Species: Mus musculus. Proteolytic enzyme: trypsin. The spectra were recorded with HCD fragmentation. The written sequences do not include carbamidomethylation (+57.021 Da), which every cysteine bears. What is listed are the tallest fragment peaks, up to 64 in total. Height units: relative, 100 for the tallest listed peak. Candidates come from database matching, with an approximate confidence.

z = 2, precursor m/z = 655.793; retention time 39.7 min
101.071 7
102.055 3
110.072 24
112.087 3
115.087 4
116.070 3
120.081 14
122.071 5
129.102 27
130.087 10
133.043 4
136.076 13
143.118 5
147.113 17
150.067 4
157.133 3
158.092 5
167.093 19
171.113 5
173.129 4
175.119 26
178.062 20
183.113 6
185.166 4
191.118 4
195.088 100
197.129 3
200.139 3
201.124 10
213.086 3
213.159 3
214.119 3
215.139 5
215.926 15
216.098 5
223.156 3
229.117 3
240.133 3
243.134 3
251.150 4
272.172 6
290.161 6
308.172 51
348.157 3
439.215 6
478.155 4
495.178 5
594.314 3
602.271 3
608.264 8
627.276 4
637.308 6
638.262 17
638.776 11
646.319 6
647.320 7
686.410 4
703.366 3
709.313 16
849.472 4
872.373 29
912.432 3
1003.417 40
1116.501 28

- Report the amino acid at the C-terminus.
  Residue: arginine (R).

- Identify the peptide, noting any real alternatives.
  GHLMYTLCCR
ID confidence: 0.99

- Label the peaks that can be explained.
  195.088 (b_2+), 308.172 (b_3+), 1003.417 (y_7+), 872.373 (y_6+), 1116.501 (y_8+), 175.119 (y_1+), 110.072 (imm. H), 167.093 (a_2+), 709.313 (y_5+), 136.076 (imm. Y), 608.264 (y_4+), 439.215 (b_4+), 290.161 (b_3-H2O+), 158.092 (y_1-NH3+), 495.178 (y_3+), 215.139 (int. TL), 251.150 (int. HL), 133.043 (imm. C(cam)), 478.155 (y_3-NH3+), 197.129 (int. TL-H2O), 223.156 (int. HL-CO), 602.271 (b_5+), 112.087 (imm. R-NH3)

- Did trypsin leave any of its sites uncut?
  None.